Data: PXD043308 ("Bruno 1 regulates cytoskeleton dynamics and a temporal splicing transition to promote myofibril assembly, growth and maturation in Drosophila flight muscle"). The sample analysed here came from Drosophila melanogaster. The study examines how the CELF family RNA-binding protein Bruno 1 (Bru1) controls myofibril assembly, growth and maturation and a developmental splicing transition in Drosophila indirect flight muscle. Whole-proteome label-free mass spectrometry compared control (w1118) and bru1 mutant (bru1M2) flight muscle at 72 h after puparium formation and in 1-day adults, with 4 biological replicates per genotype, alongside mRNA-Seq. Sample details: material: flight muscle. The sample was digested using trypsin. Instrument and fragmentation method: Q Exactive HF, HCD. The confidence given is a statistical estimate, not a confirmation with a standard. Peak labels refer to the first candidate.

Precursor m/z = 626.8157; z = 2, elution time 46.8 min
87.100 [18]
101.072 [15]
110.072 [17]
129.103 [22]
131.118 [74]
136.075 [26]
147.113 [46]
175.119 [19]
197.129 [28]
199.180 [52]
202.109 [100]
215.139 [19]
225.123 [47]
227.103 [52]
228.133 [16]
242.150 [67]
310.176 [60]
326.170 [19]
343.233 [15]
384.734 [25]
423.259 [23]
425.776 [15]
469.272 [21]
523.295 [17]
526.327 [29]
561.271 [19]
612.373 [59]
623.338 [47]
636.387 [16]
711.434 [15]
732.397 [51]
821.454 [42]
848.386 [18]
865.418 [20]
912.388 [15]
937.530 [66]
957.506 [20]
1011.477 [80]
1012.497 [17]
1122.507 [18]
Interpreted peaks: immonium Q = 101.072 | y1-H2O = 129.103 | immonium Y = 136.075 | y1 = 147.113 | b2-NH3 = 225.123 | b2 = 242.150 | y2 = 310.176 | y3 = 423.259 | y9-H2O(2+) = 561.271 | y5 = 623.338 | y7-NH3 = 865.418 | y8 = 1011.477 | y9-NH3 = 1122.507
Best candidate: IQEQMAEIYK
ID confidence: confident, 99%
Mods: none | Chemical formula: C55H89N13O18S | Theoretical neutral mass: 1251.6169 Da | Share of listed intensity explained: 37% | Backbone bonds with an ion: 5 of 9 | Source protein: Bleomycin hydrolase (Dmel\CG1440, X2JEJ0) | Neutral mass: 1251.617 Da | Stretches of unproven order: I1-Q2, E3-M5, A6-E7